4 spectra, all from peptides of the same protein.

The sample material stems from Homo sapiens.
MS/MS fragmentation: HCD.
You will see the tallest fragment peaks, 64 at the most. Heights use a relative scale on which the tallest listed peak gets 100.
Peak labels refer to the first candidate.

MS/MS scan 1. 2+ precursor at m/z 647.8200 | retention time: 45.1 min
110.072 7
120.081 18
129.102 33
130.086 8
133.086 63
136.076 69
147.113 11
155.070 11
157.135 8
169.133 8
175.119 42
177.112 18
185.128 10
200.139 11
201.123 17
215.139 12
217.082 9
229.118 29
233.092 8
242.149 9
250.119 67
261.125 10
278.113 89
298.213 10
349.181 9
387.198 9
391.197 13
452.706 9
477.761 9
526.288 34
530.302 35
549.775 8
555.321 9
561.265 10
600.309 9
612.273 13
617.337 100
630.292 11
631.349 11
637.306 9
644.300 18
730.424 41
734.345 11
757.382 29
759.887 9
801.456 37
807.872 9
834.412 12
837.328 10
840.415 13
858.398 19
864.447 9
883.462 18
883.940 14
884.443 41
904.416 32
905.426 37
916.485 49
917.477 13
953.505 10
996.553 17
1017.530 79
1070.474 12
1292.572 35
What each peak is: 175.119 is y1 +R | 530.302 is y4 +NQL | 617.337 is y5 +S | 730.424 is y6 +L | 801.456 is y7 +A | 916.485 is y8 +D | 1017.530 is y9 +T | 278.113 is b2 +NY | 600.309 is y5-NH3 | 250.119 is a2 | 157.135 is internal-AL-CO | 185.128 is internal-AL | 201.123 is internal-LS | 217.082 is internal-TD | 242.149 is internal-QL | 136.076 is immonium Y
Interpretation: NYTDALSNQLR (confidence 0.90)

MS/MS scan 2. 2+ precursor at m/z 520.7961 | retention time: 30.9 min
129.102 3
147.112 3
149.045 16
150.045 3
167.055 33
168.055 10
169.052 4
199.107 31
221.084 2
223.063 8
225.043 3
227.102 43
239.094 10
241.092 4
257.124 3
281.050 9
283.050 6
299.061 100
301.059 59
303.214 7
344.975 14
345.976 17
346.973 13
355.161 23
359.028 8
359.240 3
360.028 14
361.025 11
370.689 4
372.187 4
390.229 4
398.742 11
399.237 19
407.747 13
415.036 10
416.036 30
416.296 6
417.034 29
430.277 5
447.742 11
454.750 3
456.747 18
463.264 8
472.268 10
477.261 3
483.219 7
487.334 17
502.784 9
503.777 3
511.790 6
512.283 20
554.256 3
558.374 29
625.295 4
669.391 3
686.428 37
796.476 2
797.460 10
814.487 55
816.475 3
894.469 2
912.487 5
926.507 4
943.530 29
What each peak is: 147.112 is y1 +K | 303.214 is y2 +R | 416.296 is y3 +I | 487.334 is y4 +A | 558.374 is y5 +A | 686.428 is y6 +Q | 814.487 is y7 +Q | 407.747 is y7 2+ | 943.530 is y8 +E | 472.268 is y8 2+ | 227.102 is b2 +PE | 355.161 is b3 +Q | 483.219 is b4 +Q | 554.256 is b5 +A | 625.295 is b6 +A | 894.469 is b8 +IR | 447.742 is b8 2+ | 129.102 is y1-H2O | 797.460 is y7-NH3 | 399.237 is y7-NH3 2+ | 926.507 is y8-NH3 | 463.264 is y8-H2O 2+ | 199.107 is a2 | 511.790 is parent-H2O 2+ | 512.283 is parent-NH3 2+ | 257.124 is internal-QQ
Interpretation: PEQQAAIRK (confidence 0.99)

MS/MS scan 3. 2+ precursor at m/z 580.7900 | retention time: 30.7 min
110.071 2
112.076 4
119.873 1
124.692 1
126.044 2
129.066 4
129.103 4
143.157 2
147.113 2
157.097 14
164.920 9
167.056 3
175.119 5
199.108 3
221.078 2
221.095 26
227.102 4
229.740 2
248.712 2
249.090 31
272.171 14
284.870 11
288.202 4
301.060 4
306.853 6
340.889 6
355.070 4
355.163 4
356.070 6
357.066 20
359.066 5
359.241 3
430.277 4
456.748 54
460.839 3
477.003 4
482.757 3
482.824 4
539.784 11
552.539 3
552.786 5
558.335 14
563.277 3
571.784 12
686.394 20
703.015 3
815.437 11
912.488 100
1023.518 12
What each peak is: 175.119 is y1 +R | 288.202 is y2 +I | 359.241 is y3 +A | 430.277 is y4 +A | 558.335 is y5 +Q | 686.394 is y6 +Q | 815.437 is y7 +E | 912.488 is y8 +P | 456.748 is y8 2+ | 249.090 is b2 +M[+15.9949]T | 221.095 is a2 | 571.784 is parent-H2O 2+ | 199.108 is internal-TP | 227.102 is internal-PE | 355.163 is internal-PEQ
Interpretation: M[+15.9949]TPEQQAAIR (confidence 0.99)

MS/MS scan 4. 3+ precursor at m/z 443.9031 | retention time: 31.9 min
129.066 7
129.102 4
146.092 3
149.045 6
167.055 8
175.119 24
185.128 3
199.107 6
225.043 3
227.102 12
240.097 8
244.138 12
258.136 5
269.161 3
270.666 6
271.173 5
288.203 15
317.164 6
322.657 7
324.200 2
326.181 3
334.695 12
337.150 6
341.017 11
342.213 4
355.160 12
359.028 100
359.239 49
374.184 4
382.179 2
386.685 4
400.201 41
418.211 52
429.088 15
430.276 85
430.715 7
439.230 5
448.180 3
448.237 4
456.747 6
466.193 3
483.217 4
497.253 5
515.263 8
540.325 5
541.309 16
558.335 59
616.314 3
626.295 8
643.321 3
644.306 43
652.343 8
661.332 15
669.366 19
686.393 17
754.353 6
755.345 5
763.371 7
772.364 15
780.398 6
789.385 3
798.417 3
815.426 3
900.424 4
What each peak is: 175.119 is y1 +R | 288.203 is y2 +I | 359.239 is y3 +A | 430.276 is y4 +A | 558.335 is y5 +Q | 686.393 is y6 +Q | 456.747 is y8 2+ +PE | 317.164 is b3 +KGM | 418.211 is b4 +T | 515.263 is b5 +P | 258.136 is b5 2+ | 644.306 is b6 +E | 322.657 is b6 2+ | 772.364 is b7 +Q | 386.685 is b7 2+ | 900.424 is b8 +Q | 271.173 is y2-NH3 | 342.213 is y3-NH3 | 541.309 is y5-NH3 | 669.366 is y6-NH3 | 448.237 is y8-NH3 2+ | 400.201 is b4-H2O | 497.253 is b5-H2O | 626.295 is b6-H2O | 754.353 is b7-H2O | 755.345 is b7-NH3 | 616.314 is a6 | 185.128 is internal-AI | 199.107 is internal-TP | 227.102 is internal-PE | 337.150 is internal-PEQ-H2O | 355.160 is internal-PEQ | 483.217 is internal-PEQQ
Interpretation: KGMTPEQQAAIR (confidence 0.99)

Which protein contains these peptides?
RIB43A-like with coiled-coils protein 1 (RIBC1, Q8N443).

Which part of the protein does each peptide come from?
NYTDALSNQLR (179-189), KGMTPEQQAAIR (275-286), MTPEQQAAIR (277-286), PEQQAAIRK (279-287).

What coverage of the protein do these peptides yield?
Of 379 residues, they cover 24 (6%).